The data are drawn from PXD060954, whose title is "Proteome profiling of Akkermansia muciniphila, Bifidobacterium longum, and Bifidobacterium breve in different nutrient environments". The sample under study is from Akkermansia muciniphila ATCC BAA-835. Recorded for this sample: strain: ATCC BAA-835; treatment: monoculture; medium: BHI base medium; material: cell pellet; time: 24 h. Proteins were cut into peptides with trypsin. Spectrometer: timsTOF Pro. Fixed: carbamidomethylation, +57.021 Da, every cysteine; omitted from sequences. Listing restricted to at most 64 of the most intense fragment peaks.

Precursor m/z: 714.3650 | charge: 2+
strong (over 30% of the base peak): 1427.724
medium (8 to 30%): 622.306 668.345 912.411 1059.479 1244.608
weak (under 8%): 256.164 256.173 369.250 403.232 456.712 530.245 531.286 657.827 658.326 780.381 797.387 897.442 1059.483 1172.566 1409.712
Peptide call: LAALFDEHGALDR
Probability correct: 0.99
Calculated monoisotopic mass: 1426.7205 Da | Precursor error: -3.5 ppm | Share of listed intensity explained: 87% | Backbone bonds with an ion: 9 of 12 | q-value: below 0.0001 | Measured neutral mass: 1426.715 Da
Fragment annotation:
mz,ion
403.232,y3
531.286,y5
668.345,y6
797.387,y7
912.411,y8
456.712,y8++
1059.483,y9
530.245,y9++
1172.566,y10
622.306,y11++
657.827,y12++
256.164,b3
369.250,b4
897.442,b8
1427.724,p
658.326,y12++ isotope